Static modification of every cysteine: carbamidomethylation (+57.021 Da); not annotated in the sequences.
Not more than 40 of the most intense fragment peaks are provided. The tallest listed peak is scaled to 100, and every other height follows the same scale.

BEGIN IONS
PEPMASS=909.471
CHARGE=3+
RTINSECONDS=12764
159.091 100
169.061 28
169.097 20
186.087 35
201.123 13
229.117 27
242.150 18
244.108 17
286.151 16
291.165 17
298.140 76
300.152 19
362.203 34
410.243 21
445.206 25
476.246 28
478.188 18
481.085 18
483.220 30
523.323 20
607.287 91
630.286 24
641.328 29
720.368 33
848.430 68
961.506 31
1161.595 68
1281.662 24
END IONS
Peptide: GQPAEFPVGGVIAGWVEALQLMNAGSK (0.90)
Formula: C123H192N32O36S
Calculated mass: 2725.3898 Da
Bond coverage: 11 of 26
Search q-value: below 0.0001
Observed mass: 2725.391 Da
Order not shown by the fragments: G1-Q2, P3-E5, P7-V16, E17-A18, G25-K27
What each peak is: 159.09 immonium W | 607.29 y6 | 298.14 internal-PAE | 1161.60 y11 | 848.43 y8 | 186.09 b2 | 362.20 y4 | 720.37 y7 | 961.51 y9 | 483.22 b5 | 641.33 internal-PAEFPV | 169.06 b2-NH3 | 476.25 y5 | 229.12 internal-VE | 445.21 internal-PAEF | 630.29 b6 | 523.32 internal-PVGGVI | 169.10 internal-PA | 242.15 internal-LQ | 291.17 y3 | 244.11 internal-GW | 201.12 internal-VE-CO

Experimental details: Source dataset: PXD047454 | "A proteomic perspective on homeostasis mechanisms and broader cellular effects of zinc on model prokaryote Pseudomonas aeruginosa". In terms of species, the sample is from Pseudomonas aeruginosa PAO1. Experimental condition: material: cells; medium: M9 minimal medium; time: 16 h (mid-log phase). Enzymatic digestion was performed using trypsin. MS/MS acquired on Q Exactive.